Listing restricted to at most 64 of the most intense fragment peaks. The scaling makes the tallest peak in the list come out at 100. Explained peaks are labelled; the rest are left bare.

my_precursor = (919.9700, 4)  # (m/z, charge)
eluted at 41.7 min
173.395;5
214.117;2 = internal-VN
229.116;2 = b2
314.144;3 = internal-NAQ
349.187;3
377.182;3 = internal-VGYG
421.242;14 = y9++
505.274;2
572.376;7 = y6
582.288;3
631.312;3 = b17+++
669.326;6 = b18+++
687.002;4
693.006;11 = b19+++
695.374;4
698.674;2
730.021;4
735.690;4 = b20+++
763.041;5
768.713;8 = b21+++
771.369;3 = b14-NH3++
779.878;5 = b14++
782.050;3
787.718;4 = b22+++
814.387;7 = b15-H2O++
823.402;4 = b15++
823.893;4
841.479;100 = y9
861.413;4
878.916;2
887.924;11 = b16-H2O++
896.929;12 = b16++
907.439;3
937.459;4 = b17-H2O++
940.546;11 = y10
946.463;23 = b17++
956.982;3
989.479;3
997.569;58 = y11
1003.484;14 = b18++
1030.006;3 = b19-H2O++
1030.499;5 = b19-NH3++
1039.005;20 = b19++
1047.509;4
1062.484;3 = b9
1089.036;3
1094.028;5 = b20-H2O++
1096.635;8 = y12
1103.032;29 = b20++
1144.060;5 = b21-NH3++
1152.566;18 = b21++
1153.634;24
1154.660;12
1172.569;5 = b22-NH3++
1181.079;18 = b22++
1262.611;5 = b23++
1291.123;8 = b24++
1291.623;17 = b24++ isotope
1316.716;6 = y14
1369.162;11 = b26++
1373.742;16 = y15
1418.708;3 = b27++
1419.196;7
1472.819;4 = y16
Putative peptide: EVYPMAHPHPVNSVSFVNAQVGYGVGVPGDAGALLK (90%)
PTMs: none
Molecular formula: C167H254N44O48S
Error: +0.0 ppm
Intensity explained: 83%
Backbone bonds with an ion: 17 of 35
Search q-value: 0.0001
Protein match: Ycf48-like protein (hcf1363, A0A0D8FRF0)
Location: 405-440
Organism: Ferrimicrobium acidiphilum
Precursor neutral mass: 3675.851 Da
Residues whose order the peaks leave open: E1-V2, Y3-H9, P10-V14, P28-D30, A31-K36

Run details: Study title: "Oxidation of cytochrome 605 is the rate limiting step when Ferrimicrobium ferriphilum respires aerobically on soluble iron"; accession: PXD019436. The sample was prepared from Ferrimicrobium acidiphilum DSM 19497. Experimental condition: run type: fraction series; strain: DSM 19497; material: cells; fraction: basic reverse phase fraction 02. Digestion was done with trypsin. Setup: Orbitrap Fusion, HCD.